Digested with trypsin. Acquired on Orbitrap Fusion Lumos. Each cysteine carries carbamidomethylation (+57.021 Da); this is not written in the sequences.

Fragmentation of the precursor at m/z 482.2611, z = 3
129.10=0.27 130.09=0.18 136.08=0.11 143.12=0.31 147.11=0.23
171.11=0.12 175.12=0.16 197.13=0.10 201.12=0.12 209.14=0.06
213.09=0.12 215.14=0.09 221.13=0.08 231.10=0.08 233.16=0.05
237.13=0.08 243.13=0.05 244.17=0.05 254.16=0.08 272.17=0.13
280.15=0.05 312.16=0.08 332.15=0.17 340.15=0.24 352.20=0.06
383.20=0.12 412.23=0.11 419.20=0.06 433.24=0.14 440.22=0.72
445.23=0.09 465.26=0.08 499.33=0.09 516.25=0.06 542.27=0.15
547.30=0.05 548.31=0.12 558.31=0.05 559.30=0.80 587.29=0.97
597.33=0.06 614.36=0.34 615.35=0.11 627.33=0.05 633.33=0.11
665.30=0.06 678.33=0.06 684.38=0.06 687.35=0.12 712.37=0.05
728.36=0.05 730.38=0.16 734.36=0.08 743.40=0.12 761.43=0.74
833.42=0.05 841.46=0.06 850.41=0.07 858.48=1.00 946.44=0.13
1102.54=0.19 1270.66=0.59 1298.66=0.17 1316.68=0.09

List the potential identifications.
RPEGFPFDRPVK
Assignment confidence: very strong, 99%

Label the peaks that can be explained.
ion	m/z
y1-H2O	129.10
y1-NH3	130.09
y1	147.11
int PV	197.13
b2-NH3	237.13
b2	254.16
b3	383.20
a4	412.23
int FDR	419.20
b4	440.22
y4	499.33
int PFDR	516.25
a5	559.30
b5	587.29
y5-NH3	597.33
y5	614.36
int PFDRPV	712.37
y6	761.43
y7-NH3	841.46
y7	858.48
b8	946.44
b9	1102.54
y11-H2O	1270.66
b11	1298.66

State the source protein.
Hemocyanin C-terminal domain-containing protein (g.40490, A0A1B6F4M6, Cuerna arida), residues 183 to 194 (other genes whose proteins hold it: 4).

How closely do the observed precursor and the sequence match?
Using the theoretical m/z of 482.2614, one obtains an error of -0.6 ppm.

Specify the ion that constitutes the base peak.
It is y7 at m/z 858.48: the last 7 residues (PFDRPVK), charge 1+.